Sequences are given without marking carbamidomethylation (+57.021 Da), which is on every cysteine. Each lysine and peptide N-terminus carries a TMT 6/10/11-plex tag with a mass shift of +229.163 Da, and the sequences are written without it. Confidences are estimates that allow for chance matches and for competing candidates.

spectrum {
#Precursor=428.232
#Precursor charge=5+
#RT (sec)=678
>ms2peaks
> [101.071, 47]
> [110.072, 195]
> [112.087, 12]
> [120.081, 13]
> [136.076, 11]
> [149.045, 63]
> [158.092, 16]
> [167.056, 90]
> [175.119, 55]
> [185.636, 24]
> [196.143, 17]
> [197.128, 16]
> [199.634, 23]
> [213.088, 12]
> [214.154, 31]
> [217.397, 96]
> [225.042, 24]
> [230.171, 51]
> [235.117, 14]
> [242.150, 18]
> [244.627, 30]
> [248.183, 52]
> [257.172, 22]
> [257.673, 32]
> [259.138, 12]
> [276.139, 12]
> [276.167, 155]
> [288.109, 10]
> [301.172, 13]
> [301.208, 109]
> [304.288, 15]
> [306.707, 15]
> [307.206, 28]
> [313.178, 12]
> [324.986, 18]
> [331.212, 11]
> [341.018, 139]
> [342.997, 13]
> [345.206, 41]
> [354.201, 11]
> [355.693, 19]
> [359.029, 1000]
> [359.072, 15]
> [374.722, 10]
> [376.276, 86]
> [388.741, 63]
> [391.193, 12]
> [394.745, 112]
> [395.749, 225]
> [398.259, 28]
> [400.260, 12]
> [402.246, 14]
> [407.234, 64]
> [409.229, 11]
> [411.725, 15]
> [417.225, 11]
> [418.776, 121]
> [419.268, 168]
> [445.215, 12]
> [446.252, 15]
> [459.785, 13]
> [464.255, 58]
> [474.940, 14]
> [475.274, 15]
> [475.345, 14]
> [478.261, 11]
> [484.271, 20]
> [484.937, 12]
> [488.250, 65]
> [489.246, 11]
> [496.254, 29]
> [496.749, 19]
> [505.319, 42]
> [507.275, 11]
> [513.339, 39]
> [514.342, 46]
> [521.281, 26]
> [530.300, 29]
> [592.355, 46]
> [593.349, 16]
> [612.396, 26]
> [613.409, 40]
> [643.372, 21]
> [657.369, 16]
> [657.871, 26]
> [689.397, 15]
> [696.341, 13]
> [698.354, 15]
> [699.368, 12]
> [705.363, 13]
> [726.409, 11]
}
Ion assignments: imm Q (101.071) | imm H (110.072) | imm R-17 (112.087) | y1-17 (158.092) | y1 (175.119) | whole tag (230.171) | y4^2 (244.627) | y2-17 (259.138) | y2 (276.167) | b1 (301.208) | y3 (391.193) | b2 (398.259) | b11^3 (484.271) | y4 (488.250) | b10^2 (657.369) | b10^2 iso1 (657.871) | y12-17^2 (696.341)
Top hit: APPPHTMRPVHQAPDTR
Confidence: very strong
Lower-ranked matches: none close
Elemental formula: C90[13C]4H150N29[15N]O25S
Explained intensity: 20%
Source protein: Zinc finger FYVE-type containing 19 (Zfyve19, A0A8I6GL48)
Location: 197-213

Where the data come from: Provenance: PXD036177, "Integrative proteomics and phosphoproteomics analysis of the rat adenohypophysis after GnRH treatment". Sampled organism(s): Rattus norvegicus. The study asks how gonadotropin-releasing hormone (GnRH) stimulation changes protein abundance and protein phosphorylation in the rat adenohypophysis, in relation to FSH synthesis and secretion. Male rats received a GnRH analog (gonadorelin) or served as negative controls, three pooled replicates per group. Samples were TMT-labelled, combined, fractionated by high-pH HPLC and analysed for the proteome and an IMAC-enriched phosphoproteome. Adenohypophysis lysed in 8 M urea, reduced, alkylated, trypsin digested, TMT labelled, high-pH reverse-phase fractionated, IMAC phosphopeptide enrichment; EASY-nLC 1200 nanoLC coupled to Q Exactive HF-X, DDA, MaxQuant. Conditions of this sample: material: adenohypophysis; multiplexed conditions: negative control and GnRH (gonadorelin) treated. Protease for the digest: trypsin. MS2 fragmentation method: HCD.